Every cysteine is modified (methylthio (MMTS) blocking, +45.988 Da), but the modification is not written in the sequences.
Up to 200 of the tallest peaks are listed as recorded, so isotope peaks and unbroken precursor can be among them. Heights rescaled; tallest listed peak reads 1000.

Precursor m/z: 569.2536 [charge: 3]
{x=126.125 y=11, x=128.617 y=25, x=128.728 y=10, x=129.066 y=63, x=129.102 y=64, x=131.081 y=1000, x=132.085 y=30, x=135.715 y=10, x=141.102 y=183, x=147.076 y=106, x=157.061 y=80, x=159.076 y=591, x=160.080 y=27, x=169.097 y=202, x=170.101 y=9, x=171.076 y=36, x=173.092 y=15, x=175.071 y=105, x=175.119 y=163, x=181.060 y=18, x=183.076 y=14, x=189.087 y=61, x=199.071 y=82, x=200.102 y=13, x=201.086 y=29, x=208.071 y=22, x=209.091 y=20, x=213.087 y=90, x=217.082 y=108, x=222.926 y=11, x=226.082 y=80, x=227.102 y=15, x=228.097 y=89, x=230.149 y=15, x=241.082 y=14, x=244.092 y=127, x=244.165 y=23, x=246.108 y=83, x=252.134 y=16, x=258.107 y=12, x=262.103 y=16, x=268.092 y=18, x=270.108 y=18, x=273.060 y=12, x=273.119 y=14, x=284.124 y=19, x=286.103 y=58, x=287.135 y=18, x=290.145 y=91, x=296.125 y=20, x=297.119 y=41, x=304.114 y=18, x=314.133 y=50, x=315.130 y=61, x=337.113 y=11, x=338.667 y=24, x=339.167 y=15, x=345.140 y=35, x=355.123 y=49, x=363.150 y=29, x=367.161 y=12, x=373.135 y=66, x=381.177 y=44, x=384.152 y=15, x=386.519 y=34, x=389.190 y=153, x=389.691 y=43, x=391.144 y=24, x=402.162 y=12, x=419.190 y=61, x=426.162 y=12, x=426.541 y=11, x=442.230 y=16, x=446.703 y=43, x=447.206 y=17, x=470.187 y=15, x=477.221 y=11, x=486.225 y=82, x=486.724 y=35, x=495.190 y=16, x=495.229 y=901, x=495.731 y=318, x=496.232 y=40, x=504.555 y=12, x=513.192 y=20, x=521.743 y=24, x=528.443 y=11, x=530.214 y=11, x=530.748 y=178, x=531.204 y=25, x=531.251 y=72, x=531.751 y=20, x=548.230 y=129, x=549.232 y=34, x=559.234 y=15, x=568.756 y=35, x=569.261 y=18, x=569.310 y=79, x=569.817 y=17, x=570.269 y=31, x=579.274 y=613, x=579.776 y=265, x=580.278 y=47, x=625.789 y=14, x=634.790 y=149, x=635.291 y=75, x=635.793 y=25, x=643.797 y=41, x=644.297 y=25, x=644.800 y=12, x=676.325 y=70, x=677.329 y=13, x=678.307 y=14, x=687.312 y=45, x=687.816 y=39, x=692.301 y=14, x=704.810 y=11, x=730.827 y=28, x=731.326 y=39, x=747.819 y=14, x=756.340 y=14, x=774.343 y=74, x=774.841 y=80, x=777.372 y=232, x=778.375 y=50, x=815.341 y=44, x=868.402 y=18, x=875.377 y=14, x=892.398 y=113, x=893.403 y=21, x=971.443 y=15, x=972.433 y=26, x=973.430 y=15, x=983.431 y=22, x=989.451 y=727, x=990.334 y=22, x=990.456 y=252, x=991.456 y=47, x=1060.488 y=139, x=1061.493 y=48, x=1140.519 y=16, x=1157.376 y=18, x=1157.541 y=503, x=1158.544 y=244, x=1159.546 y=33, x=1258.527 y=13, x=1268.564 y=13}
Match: SASSSEPAPDTKEEDR
Confidence in the match: secure
Modified residues: none
Chemical formula: C67H108N20O32
Bonds covered: 14 of 15
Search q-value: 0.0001
Fragment assignments: a2 (131.081), a2 isotope (132.085), internal PA-CO (141.102), internal SS-CO (147.076), internal SS-H2O (157.061), b2 (159.076), b2 isotope (160.080), internal PA (169.097), internal PA isotope (170.101), internal SS (175.071), y1 (175.119), internal SE-CO (189.087), internal SE-H2O (199.071), internal EP-H2O (209.091), internal PD (213.087), internal SE (217.082), internal EP (227.102), b3-H2O (228.097), internal TK (230.149), internal SSS-H2O (244.092), b3 (246.108), internal SSS (262.103), y2-NH3 (273.119), internal APD (284.124), internal SSE-H2O (286.103), y2 (290.145), internal SEP-H2O (296.125), internal SSE (304.114), internal SEP (314.133), b4-H2O (315.130), y5++ (338.667), y5++ isotope (339.167), internal PAPD (381.177), y6++ (389.190), y6++ isotope (389.691), internal SSSE (391.144), b5-H2O (402.162), y3 (419.190), internal PDTK (442.230), y7++ (446.703), y7++ isotope (447.206), y8-H2O++ (486.225), y8-H2O++ isotope (486.724), y8++ (495.229), y8++ isotope (495.731), y8++ 2nd isotope (496.232), y9-H2O++ (521.743), y4-H2O (530.214), y9++ (530.748), b6-H2O (531.204), y9++ isotope (531.251), y9++ 2nd isotope (531.751), y4 (548.230), y4 isotope (549.232), y10++ (579.274), y10++ isotope (579.776), y10++ 2nd isotope (580.278), y11-H2O++ (634.790), y11-H2O++ isotope (635.291), y11-H2O++ 2nd isotope (635.793), y11++ (643.797), y11++ isotope (644.297), y11++ 2nd isotope (644.800), y5 (676.325), y5 isotope (677.329), y12-H2O++ (678.307), y12++ (687.312), y12++ isotope (687.816), y13++ (730.827), y13++ isotope (731.326), y14++ (774.343), y14++ isotope (774.841), y6 (777.372), y6 isotope (778.375), y7-NH3 (875.377), y7 (892.398), y7 isotope (893.403), y8-H2O (971.443), y8-NH3 (972.433), y8-NH3 isotope (973.430), y8 (989.451), y8 isotope (990.456), y8 2nd isotope (991.456), y9 (1060.488), y9 isotope (1061.493), b12-H2O (1140.519), y10 (1157.541), y10 isotope (1158.544), y10 2nd isotope (1159.546), y11-H2O (1268.564)

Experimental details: Biological source: Marchantia polymorpha. Proteins were digested with trypsin. Acquired on Orbitrap Exploris 480 with HCD.